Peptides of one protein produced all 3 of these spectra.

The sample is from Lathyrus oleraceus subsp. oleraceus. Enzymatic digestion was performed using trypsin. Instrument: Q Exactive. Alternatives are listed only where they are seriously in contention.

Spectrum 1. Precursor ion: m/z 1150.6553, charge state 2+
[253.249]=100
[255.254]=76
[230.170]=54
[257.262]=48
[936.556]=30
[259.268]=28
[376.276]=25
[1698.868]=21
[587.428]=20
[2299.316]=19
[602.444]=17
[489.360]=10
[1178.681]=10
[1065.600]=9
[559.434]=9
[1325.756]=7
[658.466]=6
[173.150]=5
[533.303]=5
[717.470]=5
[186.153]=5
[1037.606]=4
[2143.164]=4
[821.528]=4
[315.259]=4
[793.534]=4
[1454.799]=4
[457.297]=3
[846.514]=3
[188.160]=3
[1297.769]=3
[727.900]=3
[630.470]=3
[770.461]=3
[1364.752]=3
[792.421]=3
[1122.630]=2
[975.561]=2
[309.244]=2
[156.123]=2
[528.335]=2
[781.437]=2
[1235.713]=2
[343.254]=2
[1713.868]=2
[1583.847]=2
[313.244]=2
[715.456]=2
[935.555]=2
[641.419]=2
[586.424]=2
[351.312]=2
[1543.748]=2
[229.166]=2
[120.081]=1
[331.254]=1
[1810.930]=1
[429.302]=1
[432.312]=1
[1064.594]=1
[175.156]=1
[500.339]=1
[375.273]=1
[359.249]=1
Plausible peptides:
- [+229.1629]-K[+229.1629]AYDELFEEDLLK[+229.1629] (99%)
What each peak is: 230.170 -> intact tag; 936.556 -> b4; 376.276 -> y1; 1698.868 -> b10; 587.428 -> b1; 602.444 -> y3; 489.360 -> y2; 1178.681 -> b6; 1065.600 -> b5; 559.434 -> a1; 1325.756 -> b7; 658.466 -> b2; 717.470 -> y4; 1037.606 -> a5; 821.528 -> b3; 793.534 -> a3; 1454.799 -> b8; 846.514 -> y5; 727.900 -> b8²⁺; 630.470 -> a2; 1364.752 -> y9; 792.421 -> b9²⁺; 1122.630 -> y7; 975.561 -> y6; 1235.713 -> y8; 1713.868 -> y12; 1583.847 -> b9; 120.081 -> F immonium; 359.249 -> y1-NH3

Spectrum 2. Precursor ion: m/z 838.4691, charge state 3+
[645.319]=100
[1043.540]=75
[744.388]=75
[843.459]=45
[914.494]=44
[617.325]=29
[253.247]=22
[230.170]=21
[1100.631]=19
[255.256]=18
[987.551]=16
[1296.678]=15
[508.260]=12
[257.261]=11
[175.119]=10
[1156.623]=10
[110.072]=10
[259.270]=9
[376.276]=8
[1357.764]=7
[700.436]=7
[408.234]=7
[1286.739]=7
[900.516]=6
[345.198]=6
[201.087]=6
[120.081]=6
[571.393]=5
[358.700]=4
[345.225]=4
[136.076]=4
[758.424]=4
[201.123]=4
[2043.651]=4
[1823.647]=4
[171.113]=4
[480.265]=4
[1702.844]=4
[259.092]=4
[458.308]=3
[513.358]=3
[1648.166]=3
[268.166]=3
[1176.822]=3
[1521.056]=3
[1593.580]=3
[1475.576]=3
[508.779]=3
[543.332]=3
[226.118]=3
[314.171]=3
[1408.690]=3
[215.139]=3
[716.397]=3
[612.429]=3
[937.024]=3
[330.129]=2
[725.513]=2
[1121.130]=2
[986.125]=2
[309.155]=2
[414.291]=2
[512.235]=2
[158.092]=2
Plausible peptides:
- [+229.1629]-DYHVVAEIASVLSAEELLAVR (99%)
What each peak is: 645.319 -> b3; 1043.540 -> b7; 744.388 -> b4; 843.459 -> b5; 914.494 -> b6; 617.325 -> a3; 230.170 -> intact tag; 1100.631 -> y10; 987.551 -> y9; 1296.678 -> b10-H2O; 508.260 -> b2; 175.119 -> y1; 1156.623 -> b8; 110.072 -> H immonium; 1357.764 -> y13; 700.436 -> y6; 1286.739 -> y12; 900.516 -> y8; 345.198 -> b1; 201.087 -> int AE; 571.393 -> y5; 345.225 -> y3; 136.076 -> Y immonium; 201.123 -> int LS; 171.113 -> int VA; 480.265 -> a2; 259.092 -> int EE; 458.308 -> y4; 314.171 -> int AEI; 716.397 -> a4; 330.129 -> int AEE; 158.092 -> y1-NH3

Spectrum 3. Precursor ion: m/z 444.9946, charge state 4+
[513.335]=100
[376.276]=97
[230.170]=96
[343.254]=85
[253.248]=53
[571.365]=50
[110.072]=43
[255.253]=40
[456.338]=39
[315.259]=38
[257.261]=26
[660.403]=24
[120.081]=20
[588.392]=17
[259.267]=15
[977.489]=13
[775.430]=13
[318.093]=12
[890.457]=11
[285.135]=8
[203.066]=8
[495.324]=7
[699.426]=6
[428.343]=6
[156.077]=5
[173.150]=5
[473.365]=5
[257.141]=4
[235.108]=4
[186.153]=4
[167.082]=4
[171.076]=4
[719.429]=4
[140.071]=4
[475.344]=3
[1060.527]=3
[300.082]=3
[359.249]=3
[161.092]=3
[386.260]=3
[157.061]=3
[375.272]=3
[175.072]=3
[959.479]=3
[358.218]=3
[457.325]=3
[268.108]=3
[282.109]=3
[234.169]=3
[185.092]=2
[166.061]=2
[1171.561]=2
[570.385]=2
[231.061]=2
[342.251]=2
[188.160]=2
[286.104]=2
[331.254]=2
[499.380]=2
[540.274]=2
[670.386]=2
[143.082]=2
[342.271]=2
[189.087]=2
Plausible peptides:
- [+229.1629]-LLDQTSDDFHK[+229.1629] (99%)
What each peak is: 513.335 -> y2; 376.276 -> y1; 230.170 -> intact tag; 343.254 -> b1; 571.365 -> b3; 110.072 -> H immonium; 456.338 -> b2; 315.259 -> a1; 660.403 -> y3; 120.081 -> F immonium; 977.489 -> y6; 775.430 -> y4; 318.093 -> int SDD; 890.457 -> y5; 285.135 -> int FH; 203.066 -> int SD; 495.324 -> y2-H2O; 699.426 -> b4; 428.343 -> a2; 257.141 -> int FH-CO; 171.076 -> int TS-H2O; 1060.527 -> y7-H2O; 300.082 -> int SDD-H2O; 359.249 -> y1-NH3; 161.092 -> int TS-CO; 175.072 -> int SD-CO; 959.479 -> y6-H2O; 231.061 -> int DD; 189.087 -> int TS

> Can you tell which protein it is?
Annexin (KIW84_056064, A0A9D4WX61, Pisum sativum).

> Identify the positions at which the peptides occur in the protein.
KAYDELFEEDLLK (50-62), DYHVVAEIASVLSAEELLAVR (101-121), LLDQTSDDFHK (220-230).

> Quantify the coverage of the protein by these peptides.
45 out of 315 residues (14%).